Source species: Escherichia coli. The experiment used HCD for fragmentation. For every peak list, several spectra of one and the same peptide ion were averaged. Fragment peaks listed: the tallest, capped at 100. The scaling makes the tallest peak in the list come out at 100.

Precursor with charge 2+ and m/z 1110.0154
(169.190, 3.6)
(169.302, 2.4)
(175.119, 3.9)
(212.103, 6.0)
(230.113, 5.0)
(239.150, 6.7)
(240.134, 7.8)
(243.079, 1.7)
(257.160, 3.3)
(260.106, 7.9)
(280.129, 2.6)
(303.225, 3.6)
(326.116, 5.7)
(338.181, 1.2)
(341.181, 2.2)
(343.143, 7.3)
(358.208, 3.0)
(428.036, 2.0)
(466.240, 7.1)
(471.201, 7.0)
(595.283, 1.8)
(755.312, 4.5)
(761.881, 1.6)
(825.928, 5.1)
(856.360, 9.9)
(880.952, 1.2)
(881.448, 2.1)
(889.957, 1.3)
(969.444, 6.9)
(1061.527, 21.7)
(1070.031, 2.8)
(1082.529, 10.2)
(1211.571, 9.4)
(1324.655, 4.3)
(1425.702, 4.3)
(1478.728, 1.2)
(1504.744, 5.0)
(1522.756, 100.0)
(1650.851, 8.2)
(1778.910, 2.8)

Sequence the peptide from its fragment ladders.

Precursor m/z 1110.0154, charge 2+, neutral mass 2218.016 Da.

Reading from the C-terminal end, the y series starts at water plus a proton (19.018):
y1 175.119: +156.101 = R
y2 338.181: +163.062 = Y
y? 466.240: +128.059 = possibly Q, or A + G
y? 595.283: +129.043 = E
y? 755.312: +160.029 = possibly C + G
y? 856.360: +101.048 = T
y? 969.444: +113.084 = L/I
y? 1082.529: +113.085 = L/I
y? 1211.571: +129.042 = E
y? 1324.655: +113.084 = L/I
y? 1425.702: +101.047 = T
y? 1522.756: +97.054 = P
y? 1650.851: +128.095 = K
y? 1778.910: +128.059 = Q
Subtracting the last y ion from MH+: 440.11 = an unresolved gap

So far the sequence reads [440.11]QKPTLELLT[160.029]E[128.059]YR, with masses in place of the unread parts. Any L could be I.

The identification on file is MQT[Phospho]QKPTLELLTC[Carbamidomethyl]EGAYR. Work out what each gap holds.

MQT[Phospho] weighs 440.113, for the gap of 440.11.
C[Carbamidomethyl] weighs 160.031, for the gap of 160.029.
GA weighs 128.059, for the gap of 128.059.
Total: 2218.016 Da calculated, 2218.016 Da from the precursor.

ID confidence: 99%
Fragment ions:
175.119	y1
338.181	y2
466.240	y4
595.283	y5
755.312	y6
856.360	y7
969.444	y8
1082.529	y9
1211.571	y10
1324.655	y11
1425.702	y12
1522.756	y13
761.881	y13++
1650.851	y14
825.928	y14++
1778.910	y15
889.957	y15++
260.106	b2
1504.744	y13-H2O
880.952	y15-H2O++
881.448	y15-NH3++
243.079	b2-NH3
343.143	b3-H3PO4
471.201	b4-H3PO4
257.160	int QK